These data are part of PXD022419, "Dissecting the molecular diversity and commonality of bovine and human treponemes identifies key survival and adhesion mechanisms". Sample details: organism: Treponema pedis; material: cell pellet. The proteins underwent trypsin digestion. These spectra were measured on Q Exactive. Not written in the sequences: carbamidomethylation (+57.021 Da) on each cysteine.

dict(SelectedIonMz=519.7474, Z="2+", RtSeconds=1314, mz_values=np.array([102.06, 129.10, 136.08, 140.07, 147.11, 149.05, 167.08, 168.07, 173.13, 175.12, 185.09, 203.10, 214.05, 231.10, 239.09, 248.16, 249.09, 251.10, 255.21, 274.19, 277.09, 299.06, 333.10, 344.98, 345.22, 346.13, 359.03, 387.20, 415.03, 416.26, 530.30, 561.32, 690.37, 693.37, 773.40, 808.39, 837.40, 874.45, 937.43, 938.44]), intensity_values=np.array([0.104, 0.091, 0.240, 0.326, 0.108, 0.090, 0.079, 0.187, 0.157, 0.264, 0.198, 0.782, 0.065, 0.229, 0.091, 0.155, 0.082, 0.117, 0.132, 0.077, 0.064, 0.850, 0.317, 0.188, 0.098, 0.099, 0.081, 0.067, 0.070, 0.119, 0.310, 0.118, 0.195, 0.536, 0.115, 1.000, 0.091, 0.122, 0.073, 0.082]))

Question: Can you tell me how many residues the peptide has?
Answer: Residues: 9.

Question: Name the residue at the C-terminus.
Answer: Arginine, i.e. R.

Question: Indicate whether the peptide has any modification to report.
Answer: No modification to report.

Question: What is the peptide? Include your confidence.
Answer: TEDYNAAVR
Chance of being right: 0.99
Next best: none found

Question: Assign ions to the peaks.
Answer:
- Imm-E, 102.06
- Imm-Y, 136.08
- y1, 175.12
- a2, 203.10
- b2, 231.10
- y2, 274.19
- y3, 345.22
- b3, 346.13
- y4, 416.26
- y5, 530.30
- y6, 693.37
- y7, 808.39
- y8, 937.43

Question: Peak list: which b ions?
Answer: b2 and b3.

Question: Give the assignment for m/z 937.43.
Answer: m/z 937.43 is labelled y8, which refers to the last 8 residues (EDYNAAVR), charge 1+.

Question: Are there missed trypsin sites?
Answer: No, none.

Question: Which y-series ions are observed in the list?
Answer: y1, y2, y3, y4, y5, y6, y7 and y8.